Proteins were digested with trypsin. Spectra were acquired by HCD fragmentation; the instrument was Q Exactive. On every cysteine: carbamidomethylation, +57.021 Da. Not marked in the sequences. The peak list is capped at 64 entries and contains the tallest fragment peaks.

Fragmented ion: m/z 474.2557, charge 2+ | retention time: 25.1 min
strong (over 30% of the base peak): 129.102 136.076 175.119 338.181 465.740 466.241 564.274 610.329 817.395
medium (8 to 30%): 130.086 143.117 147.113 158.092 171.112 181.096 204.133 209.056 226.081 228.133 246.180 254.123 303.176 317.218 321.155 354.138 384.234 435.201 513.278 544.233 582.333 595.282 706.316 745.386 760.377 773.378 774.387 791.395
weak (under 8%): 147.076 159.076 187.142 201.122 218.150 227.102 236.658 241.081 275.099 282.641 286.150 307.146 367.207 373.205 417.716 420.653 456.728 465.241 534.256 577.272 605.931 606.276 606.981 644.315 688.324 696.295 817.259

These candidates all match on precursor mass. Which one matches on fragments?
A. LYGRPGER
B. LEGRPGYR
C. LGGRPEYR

LGGRPEYR, labeled C.

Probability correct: 99%
Annotated peaks: 136.076 -> imm(Y), 143.117 -> a2, 158.092 -> y1-NH3, 171.112 -> b2, 175.119 -> y1, 227.102 -> int(PE), 228.133 -> b3, 282.641 -> y4^2, 321.155 -> y2-NH3, 338.181 -> y2, 367.207 -> b4-NH3, 384.234 -> b4, 417.716 -> y7^2, 465.740 -> parent-NH3^2, 564.274 -> y4, 582.333 -> a6, 610.329 -> b6, 760.377 -> y6-NH3, 817.395 -> y7-NH3